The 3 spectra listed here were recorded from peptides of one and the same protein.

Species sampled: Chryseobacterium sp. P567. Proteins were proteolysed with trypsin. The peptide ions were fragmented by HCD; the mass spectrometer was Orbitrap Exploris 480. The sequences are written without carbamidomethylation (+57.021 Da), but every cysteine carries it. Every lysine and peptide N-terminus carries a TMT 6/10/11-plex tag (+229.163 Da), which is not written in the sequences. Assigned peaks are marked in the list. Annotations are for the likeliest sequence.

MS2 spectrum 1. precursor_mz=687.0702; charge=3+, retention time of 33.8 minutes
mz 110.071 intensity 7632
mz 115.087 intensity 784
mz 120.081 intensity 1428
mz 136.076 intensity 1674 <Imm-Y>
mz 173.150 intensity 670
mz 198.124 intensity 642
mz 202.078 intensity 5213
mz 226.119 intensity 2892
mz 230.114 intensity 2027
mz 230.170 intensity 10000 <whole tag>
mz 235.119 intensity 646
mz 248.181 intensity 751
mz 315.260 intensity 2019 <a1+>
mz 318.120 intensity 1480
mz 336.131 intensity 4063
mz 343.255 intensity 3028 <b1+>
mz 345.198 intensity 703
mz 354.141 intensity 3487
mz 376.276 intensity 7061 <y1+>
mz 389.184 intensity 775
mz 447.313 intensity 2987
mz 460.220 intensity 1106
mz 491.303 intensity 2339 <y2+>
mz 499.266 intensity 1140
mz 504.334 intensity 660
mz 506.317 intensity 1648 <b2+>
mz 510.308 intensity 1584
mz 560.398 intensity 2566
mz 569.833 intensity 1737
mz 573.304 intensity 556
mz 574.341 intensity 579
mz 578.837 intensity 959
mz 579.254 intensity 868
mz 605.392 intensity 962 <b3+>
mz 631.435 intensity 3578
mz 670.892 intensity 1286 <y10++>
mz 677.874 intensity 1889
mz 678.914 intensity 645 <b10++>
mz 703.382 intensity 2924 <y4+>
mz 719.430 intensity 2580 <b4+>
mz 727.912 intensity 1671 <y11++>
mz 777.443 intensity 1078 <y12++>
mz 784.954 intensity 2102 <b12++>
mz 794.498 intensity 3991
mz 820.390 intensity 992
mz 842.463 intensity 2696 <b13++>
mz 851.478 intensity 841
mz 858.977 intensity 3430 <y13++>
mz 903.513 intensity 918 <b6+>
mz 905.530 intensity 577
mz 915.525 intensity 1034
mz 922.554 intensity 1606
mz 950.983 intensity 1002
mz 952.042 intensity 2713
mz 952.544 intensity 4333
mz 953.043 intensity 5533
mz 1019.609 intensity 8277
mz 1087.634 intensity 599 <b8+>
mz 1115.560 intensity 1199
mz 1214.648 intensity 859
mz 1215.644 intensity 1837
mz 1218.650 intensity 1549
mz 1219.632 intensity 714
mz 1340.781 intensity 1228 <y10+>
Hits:
#1 IYVNPSIAIRPDDK: near certain, 99%

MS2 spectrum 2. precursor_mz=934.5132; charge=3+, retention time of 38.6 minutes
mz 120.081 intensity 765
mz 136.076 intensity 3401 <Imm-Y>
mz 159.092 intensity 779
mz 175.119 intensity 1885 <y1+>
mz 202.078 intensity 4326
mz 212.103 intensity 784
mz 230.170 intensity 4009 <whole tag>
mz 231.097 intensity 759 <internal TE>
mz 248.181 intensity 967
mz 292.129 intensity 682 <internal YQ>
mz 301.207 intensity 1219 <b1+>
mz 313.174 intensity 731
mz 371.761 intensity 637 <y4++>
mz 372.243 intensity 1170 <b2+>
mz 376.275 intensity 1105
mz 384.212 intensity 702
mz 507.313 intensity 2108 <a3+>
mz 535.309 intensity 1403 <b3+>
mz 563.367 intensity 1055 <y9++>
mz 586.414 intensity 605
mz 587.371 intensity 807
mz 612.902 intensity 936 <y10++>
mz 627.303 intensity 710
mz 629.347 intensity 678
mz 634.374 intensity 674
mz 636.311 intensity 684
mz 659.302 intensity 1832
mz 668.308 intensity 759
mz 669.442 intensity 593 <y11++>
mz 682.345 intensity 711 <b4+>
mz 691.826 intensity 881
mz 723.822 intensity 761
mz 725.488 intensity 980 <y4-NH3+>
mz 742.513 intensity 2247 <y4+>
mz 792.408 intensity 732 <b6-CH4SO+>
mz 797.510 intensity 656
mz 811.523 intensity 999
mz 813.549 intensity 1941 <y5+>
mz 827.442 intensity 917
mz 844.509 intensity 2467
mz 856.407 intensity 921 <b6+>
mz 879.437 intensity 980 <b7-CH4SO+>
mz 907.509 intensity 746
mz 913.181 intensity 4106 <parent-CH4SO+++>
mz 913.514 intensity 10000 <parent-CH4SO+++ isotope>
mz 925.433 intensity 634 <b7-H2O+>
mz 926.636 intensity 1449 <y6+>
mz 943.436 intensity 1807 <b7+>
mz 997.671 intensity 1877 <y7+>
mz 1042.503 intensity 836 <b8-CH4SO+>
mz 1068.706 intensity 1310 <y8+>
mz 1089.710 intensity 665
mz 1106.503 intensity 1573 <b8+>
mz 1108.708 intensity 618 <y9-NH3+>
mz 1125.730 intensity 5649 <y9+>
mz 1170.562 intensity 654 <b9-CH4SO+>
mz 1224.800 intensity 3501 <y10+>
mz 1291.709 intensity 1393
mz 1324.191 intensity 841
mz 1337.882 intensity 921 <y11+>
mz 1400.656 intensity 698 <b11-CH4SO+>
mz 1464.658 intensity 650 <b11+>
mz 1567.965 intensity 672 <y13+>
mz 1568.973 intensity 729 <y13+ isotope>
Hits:
#1 AAYM[+15.9949]SSSYQTEIVGAALAPLKR: near certain, 99%

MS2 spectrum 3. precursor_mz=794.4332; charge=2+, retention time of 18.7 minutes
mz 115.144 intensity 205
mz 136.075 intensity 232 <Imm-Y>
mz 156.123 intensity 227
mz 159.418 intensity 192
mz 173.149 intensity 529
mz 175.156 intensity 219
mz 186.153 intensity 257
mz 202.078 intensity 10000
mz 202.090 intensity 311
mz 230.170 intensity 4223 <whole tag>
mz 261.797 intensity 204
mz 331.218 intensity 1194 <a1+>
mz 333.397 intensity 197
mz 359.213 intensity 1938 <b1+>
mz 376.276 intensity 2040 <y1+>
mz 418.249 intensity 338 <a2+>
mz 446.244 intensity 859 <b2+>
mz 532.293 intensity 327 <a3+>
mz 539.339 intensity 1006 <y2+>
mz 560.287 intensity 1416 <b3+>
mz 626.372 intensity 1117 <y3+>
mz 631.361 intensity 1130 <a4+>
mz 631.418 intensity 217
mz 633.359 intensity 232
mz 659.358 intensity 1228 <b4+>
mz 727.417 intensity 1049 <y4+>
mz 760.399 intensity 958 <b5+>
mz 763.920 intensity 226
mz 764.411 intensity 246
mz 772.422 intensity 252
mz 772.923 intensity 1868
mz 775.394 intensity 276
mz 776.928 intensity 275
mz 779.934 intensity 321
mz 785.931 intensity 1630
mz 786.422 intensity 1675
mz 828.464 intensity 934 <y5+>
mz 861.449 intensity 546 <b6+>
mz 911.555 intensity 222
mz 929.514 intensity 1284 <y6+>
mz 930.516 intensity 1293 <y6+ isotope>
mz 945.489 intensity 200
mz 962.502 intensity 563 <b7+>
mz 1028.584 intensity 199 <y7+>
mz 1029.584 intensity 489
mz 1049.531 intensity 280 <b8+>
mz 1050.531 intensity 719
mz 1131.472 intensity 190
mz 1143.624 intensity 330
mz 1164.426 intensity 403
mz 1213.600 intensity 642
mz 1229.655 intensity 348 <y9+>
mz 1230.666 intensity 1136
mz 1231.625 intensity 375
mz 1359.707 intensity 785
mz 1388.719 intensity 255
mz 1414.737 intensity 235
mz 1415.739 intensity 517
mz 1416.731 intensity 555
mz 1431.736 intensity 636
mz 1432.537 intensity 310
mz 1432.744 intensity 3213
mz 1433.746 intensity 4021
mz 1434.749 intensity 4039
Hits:
#1 ESNVTTTSYK: near certain, 99%

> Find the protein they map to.
TonB-dependent siderophore receptor (EU348_12360, A0A411DNI3, Chryseobacterium indologenes).

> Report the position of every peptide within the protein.
IYVNPSIAIRPDDK (228-241), AAYMSSSYQTEIVGAALAPLKR (311-332), ESNVTTTSYK (381-390).

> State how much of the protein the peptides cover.
Covered: 46 of 723 residues = 6%.